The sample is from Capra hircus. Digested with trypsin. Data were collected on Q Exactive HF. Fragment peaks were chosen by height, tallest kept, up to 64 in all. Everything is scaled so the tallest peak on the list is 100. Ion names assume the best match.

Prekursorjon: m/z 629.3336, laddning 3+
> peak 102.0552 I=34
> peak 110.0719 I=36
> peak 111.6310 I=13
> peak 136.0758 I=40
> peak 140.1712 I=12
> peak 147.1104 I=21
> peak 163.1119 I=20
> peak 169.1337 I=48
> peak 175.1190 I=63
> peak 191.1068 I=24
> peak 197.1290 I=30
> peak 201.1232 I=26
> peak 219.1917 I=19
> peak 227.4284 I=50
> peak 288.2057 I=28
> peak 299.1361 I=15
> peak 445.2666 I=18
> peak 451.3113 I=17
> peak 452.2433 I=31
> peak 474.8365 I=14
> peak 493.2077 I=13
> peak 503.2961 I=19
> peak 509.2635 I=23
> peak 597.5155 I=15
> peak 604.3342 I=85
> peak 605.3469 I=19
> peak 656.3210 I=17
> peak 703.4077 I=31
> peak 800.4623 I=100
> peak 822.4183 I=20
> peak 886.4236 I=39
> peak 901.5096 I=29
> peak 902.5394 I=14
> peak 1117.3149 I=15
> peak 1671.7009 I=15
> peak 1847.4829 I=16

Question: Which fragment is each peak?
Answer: y1 at 175.12; y2 at 288.21; y5 at 503.30; y6 at 604.33; y7 at 703.41; y8 at 800.46; y9 at 901.51; b1 at 452.24; b2 at 509.26; b5 at 886.42; int(PV-CO) at 169.13; int(PV) at 197.13; int(VT) at 201.12; Imm-E at 102.06

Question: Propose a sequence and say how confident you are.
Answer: [+304.2054]-M[+15.9949]GFTEVTPVTGASLR
Probability correct: 99%

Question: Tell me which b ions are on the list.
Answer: b1, b2 and b5.